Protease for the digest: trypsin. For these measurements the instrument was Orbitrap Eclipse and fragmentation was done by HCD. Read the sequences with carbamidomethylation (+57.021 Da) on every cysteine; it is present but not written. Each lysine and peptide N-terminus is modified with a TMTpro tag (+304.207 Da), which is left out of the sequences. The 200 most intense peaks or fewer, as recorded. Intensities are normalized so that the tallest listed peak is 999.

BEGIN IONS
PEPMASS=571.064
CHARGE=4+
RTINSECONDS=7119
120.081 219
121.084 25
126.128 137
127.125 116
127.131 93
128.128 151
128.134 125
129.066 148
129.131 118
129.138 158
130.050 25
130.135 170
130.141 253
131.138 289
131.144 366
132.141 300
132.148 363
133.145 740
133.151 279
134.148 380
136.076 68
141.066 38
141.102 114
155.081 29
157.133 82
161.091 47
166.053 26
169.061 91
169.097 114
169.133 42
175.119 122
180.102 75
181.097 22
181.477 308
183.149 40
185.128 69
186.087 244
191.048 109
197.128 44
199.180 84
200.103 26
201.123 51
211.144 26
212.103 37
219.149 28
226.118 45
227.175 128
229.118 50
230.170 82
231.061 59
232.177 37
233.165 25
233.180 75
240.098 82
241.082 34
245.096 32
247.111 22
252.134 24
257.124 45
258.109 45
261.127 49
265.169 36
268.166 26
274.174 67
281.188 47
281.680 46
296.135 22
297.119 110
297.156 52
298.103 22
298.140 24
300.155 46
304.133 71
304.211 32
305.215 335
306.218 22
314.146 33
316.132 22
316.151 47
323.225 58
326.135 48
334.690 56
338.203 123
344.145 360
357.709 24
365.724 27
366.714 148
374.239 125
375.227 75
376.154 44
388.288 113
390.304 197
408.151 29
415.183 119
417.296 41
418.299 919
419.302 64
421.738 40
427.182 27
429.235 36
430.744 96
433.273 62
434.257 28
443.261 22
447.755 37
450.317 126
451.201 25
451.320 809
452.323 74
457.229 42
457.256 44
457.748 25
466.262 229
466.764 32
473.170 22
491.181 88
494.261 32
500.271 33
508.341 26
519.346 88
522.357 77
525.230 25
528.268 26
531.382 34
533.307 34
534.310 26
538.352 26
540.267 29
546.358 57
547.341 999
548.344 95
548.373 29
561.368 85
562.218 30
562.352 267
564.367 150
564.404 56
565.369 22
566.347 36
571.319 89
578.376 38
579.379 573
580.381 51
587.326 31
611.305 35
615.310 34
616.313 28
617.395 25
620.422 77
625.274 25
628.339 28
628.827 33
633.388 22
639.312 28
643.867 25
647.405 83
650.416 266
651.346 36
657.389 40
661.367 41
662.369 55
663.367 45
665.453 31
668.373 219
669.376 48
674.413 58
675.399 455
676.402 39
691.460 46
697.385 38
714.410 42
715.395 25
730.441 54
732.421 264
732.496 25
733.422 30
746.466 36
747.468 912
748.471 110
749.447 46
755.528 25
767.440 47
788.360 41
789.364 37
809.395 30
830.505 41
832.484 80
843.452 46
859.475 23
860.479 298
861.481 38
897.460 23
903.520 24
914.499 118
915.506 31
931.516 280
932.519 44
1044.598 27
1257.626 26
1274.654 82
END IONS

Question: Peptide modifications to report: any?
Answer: Yes. Modification entry: oxidation on M11.

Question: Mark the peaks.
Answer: 451.320 -> y1 +K, 579.379 -> y2 +Q, 650.416 -> y3 +A, 747.468 -> y4 +P, 374.239 -> y4 2+, 447.755 -> y5 2+ +M(ox), 418.299 -> b1 +L, 547.341 -> b2 +E, 675.399 -> b3 +Q, 732.421 -> b4 +G, 860.479 -> b5 +Q, 931.516 -> b6 +A, 1044.598 -> b7 +I, 1274.654 -> b9 +DD, 561.368 -> y2-H2O, 562.352 -> y2-NH3, 281.680 -> y2-NH3 2+, 633.388 -> y3-NH3, 730.441 -> y4-NH3, 365.724 -> y4-NH3 2+, 830.505 -> y5-CH4SO, 657.389 -> b3-H2O, 714.410 -> b4-H2O, 715.395 -> b4-NH3, 843.452 -> b5-NH3, 914.499 -> b6-NH3, 1257.626 -> b9-NH3, 390.304 -> a1, 519.346 -> a2, 647.405 -> a3, 832.484 -> a5, 903.520 -> a6, 141.102 -> internal PA-CO, 157.133 -> internal AI-CO, 169.097 -> internal PA, 185.128 -> internal AI, 186.087 -> internal QG, 200.103 -> internal QA, 201.123 -> internal ID-CO, 229.118 -> internal ID, 231.061 -> internal DD, 240.098 -> internal EQ-H2O, 245.096 -> internal M(ox)P, 257.124 -> internal GQA, 258.109 -> internal EQ, 261.127 -> internal LM(ox), 297.156 -> internal PAQ, 300.155 -> internal AID, 314.146 -> internal QGQ, 316.132 -> internal M(ox)PA, 344.145 -> internal IDD, 376.154 -> internal DLM(ox), 415.183 -> internal AIDD, 457.229 -> internal IDDL, 491.181 -> internal DDLM(ox), 305.215 -> intact tag, 126.128 -> reporter ion, 127.125 -> reporter ion, 127.131 -> reporter ion, 128.128 -> reporter ion, 128.134 -> reporter ion, 129.131 -> reporter ion, 129.138 -> reporter ion, 130.135 -> reporter ion, 130.141 -> reporter ion, 131.138 -> reporter ion, 131.144 -> reporter ion, 132.141 -> reporter ion, 132.148 -> reporter ion, 133.145 -> reporter ion, 133.151 -> reporter ion, 134.148 -> reporter ion, 306.218 -> intact tag 13C, 419.302 -> b1 13C, 452.323 -> y1 13C, 548.344 -> b2 13C, 580.381 -> y2 13C, 676.402 -> b3 13C, 733.422 -> b4 13C, 748.471 -> y4 13C, 861.481 -> b5 13C, 915.506 -> b6-NH3 13C, 932.519 -> b6 13C

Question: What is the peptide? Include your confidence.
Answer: LEQGQAIDDLM(ox)PAQK
Chance of being right: 99%
Other contenders: nothing close